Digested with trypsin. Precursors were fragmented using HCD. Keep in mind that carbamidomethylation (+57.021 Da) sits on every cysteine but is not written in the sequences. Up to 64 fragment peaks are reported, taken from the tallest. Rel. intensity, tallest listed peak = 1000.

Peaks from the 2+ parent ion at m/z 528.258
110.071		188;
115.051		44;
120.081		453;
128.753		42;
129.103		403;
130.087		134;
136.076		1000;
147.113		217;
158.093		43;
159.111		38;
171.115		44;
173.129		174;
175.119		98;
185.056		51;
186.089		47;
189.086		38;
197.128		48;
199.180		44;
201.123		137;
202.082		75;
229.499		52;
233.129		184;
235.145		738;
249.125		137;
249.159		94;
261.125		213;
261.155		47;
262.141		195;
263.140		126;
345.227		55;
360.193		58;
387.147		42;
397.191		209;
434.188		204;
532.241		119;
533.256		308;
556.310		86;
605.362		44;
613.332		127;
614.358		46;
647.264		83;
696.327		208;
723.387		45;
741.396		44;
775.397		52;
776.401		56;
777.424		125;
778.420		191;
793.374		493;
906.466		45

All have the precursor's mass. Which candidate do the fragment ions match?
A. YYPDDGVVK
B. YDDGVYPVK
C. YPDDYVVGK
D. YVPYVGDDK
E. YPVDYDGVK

D: YVPYVGDDK. In terms of matched b and y ions, the counts are 1 for A, 3 for B, 2 for C, 9 for D and 4 for E.

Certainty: secure
Fragment matches:
ion	m/z
y1-H2O	129.103
y1-NH3	130.087
Y immonium	136.076
y1	147.113
internal VP	197.128
internal PY-CO	233.129
a2	235.145
internal PY	261.125
y2	262.141
b2	263.140
b3	360.193
y7 2+	397.191
y4	434.188
internal PYVGD	532.241
y5	533.256
internal PYVGDD	647.264
y6	696.327
y7	793.374